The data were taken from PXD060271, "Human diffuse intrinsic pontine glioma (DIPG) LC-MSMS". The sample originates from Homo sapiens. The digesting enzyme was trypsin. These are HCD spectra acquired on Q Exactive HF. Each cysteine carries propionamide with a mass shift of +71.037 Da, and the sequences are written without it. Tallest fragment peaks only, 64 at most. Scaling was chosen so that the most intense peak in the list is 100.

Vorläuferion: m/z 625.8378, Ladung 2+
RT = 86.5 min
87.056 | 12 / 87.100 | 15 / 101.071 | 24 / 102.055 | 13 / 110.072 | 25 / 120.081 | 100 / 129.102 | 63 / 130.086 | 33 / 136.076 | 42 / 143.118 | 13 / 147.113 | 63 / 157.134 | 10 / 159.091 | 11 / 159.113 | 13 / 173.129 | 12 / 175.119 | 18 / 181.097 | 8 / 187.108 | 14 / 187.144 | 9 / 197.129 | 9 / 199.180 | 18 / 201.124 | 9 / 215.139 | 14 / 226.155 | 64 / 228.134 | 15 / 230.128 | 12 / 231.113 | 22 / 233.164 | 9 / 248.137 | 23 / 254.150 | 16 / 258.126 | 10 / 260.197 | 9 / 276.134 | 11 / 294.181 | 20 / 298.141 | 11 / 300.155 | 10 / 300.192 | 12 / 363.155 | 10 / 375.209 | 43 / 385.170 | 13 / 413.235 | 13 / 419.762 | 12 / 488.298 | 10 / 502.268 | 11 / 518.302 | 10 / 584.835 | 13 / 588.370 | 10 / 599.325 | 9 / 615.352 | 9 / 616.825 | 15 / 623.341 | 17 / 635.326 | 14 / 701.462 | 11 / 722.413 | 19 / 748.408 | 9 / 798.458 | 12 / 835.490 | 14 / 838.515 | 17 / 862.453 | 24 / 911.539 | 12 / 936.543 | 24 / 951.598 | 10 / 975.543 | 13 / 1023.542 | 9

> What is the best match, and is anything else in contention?
QFINLM(ox)LPMK, probability 0.99

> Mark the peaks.
imm(N) 87.056 | a1 101.071 | imm(F) 120.081 | y1-H2O 129.102 | y1-NH3 130.086 | y1 147.113 | a2 248.137 | b2-H2O 258.126 | b2 276.134 | y3 375.209 | b5-NH3 599.325 | precursor-H2O 2+ 616.825 | y5 635.326 | y6 748.408 | y7-CH4SO 798.458 | y7 862.453 | y8-CH4SO 911.539 | y8 975.543

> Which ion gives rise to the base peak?
The signal at m/z 120.081 is annotated imm(F): the immonium ion of phenylalanine.

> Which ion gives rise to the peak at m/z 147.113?
m/z: 147.113 | Ion: y1 | Description: the last residue (K), charge 1+

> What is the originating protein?
DNA-dependent protein kinase catalytic subunit (PRKDC, P78527), residues 3966 to 3975.